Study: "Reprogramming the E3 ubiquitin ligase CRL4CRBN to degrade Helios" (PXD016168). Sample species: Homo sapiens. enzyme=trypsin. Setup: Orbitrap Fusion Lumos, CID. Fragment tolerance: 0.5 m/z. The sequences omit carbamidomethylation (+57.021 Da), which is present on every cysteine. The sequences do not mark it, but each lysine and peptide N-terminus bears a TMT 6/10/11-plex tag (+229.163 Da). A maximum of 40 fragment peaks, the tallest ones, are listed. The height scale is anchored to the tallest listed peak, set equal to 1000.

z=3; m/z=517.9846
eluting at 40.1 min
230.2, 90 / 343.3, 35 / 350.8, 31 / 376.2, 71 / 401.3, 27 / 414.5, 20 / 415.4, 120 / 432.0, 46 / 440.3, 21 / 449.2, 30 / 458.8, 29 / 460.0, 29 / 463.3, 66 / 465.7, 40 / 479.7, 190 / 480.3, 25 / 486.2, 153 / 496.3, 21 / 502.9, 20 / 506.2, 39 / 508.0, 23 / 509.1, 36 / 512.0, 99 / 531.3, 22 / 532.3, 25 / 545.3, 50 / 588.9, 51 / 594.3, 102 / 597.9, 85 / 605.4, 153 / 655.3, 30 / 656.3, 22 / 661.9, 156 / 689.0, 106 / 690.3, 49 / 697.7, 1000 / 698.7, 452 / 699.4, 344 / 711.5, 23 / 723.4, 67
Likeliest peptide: IKEEMSK
Estimated confidence: 99%
Formula: C60[13C]12H125N12[15N]3O19S
Matched intensity: 26%
Bond coverage: 6 of 6
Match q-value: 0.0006
Source protein: Dedicator of cytokinesis protein 2 (DOCK2, Q92608)
Residues: 198-204
What each peak is: b1 343.3, b2++ 350.8, y1 376.2, b3++ 415.4, y2 463.3, b4++ 479.7, precursor-H2O+++ 512.0, b5++ 545.3, b6++ 588.9, y3 594.3, y6++ 605.4, y4 723.4